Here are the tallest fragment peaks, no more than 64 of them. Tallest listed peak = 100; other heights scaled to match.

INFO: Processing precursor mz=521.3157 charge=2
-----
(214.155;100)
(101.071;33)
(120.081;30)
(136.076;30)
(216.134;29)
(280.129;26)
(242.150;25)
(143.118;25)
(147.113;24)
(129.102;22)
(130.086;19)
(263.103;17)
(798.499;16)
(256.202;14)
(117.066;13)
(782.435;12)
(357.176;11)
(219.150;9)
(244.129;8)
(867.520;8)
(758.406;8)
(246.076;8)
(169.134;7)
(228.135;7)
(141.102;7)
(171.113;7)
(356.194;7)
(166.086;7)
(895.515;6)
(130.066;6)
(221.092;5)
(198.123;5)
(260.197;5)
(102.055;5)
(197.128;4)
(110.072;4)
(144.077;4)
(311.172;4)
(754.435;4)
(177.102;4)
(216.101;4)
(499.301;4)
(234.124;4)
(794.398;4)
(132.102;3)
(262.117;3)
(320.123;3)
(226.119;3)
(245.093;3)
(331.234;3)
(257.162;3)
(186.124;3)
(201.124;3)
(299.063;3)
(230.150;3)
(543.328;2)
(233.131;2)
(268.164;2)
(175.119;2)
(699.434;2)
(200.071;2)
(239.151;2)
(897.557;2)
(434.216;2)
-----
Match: [Carbamidomethyl]-SVVRPWIK [likely]
Fragment ions:
117.066: a1
129.102: y1-H2O
130.086: y1-NH3
147.113: y1
216.134: a2
226.119: b2-H2O
244.129: b2
260.197: y2
499.301: b4
543.328: y4
699.434: y5
754.435: a6
782.435: b6
798.499: y6
867.520: a7
895.515: b7
897.557: y7

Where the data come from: Sample origin: Homo sapiens. The study evaluates tape stripping of the stratum corneum as a non-invasive way to profile the skin proteome in actinic keratosis. Tape strips from lesional and normal skin of five patients were analysed by label-free LC-MS/MS, each in two technical replicate injections. Recorded for this sample: material: skin stratum corneum (tape strip); clinical group: actinic keratosis lesion. Proteins were digested with trypsin. The instrument was Q Exactive, and the fragmentation method was HCD.